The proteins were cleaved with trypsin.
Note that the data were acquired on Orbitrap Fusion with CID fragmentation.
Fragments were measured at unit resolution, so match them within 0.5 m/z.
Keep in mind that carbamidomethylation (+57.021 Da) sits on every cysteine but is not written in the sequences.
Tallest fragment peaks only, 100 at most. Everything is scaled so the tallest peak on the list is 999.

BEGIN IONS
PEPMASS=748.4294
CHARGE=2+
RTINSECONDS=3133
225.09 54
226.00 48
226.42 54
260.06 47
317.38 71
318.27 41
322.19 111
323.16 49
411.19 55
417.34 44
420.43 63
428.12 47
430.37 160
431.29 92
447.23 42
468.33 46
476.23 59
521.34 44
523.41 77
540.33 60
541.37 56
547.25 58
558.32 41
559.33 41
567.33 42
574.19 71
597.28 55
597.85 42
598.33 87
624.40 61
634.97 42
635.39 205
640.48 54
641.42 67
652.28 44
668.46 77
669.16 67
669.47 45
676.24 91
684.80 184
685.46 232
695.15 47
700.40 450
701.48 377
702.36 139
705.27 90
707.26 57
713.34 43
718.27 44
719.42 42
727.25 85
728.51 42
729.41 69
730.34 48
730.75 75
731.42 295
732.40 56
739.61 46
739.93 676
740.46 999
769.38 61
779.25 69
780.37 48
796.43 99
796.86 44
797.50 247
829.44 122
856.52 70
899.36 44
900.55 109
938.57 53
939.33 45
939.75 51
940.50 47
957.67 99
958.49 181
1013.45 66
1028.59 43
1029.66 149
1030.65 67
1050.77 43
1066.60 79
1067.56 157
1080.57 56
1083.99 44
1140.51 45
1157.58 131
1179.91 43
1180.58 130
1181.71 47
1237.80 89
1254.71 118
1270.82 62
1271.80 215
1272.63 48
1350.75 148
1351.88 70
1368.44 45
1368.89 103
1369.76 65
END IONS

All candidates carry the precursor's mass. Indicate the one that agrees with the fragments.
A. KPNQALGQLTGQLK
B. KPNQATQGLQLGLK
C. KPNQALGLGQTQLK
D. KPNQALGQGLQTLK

The answer is B. b and y ions matched in the spectrum: 10 for A, 17 for B, 9 for C and 9 for D.

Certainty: confident
Fragment assignments: 260.06 = y2, 317.38 = y3, 430.37 = y4, 558.32 = y5, 728.51 = y7, 856.52 = y8, 957.67 = y9, 1028.59 = y10, 1270.82 = y12, 684.80 = y13 2+, 468.33 = b4, 640.48 = b6, 938.57 = b9, 1066.60 = b10, 540.33 = y5-H2O, 940.50 = y9-NH3, 1350.75 = y13-NH3, 322.19 = b3-H2O, 521.34 = b5-H2O, 797.50 = a8, 1351.88 = y13-NH3 isotope